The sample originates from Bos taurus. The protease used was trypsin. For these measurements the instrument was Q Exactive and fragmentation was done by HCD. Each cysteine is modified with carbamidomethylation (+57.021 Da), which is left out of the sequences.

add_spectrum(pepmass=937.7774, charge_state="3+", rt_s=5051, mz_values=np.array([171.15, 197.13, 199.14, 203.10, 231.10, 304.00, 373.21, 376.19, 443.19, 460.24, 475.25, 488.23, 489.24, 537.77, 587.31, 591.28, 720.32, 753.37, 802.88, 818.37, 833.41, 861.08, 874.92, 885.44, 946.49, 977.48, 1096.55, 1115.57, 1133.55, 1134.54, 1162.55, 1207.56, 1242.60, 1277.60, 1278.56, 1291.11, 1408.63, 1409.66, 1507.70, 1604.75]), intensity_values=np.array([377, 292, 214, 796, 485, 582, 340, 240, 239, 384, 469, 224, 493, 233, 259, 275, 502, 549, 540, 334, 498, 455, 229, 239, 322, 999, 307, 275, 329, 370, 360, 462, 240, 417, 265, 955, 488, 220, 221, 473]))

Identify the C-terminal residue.
It is lysine (K).

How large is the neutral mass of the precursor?
Applying (m/z − 1.00728) × 3 yields 2810.310 Da.

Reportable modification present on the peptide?
No, nothing to report.

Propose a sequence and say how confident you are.
1. TEPGTATNHQGLPVMDSEILEMSPEK	99%

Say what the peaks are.
* 373.21 = y3
* 460.24 = y4
* 591.28 = y5
* 720.32 = y6
* 833.41 = y7
* 946.49 = y8
* 1162.55 = y10
* 1277.60 = y11
* 1408.63 = y12
* 1507.70 = y13
* 1604.75 = y14
* 802.88 = y14 2+
* 1242.60 = y23 2+
* 1291.11 = y24 2+
* 861.08 = y24 3+
* 231.10 = b2
* 1207.56 = b12
* 203.10 = a2
* 197.13 = internal PV